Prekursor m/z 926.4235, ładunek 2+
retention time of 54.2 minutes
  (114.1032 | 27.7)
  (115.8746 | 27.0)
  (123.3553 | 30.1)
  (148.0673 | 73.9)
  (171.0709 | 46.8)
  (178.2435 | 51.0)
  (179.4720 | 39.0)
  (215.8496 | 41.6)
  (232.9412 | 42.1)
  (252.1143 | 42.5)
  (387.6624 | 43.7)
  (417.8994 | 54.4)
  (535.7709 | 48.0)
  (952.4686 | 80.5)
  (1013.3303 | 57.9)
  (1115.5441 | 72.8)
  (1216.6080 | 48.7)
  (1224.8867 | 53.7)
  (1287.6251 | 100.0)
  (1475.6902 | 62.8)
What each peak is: 952.4686 -> y10, 1115.5441 -> y11 +Y, 1287.6251 -> y13 +AT, 1475.6902 -> y15 +ST
Interpretation: TM(ox)QSTATYGSTISSGTSR, low
Precursor neutral mass: 1850.832 Da

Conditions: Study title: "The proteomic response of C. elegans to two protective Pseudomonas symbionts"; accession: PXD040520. In terms of species, the sample is from Caenorhabditis elegans. Conditions of this sample: material: whole body; genotype: wild type; treatment: Pseudomonas lurida MYb11; time: 12 h post L4 (young adult); medium: peptone-free medium plates. enzyme=trypsin. Data were collected with HCD fragmentation on Orbitrap Fusion Lumos.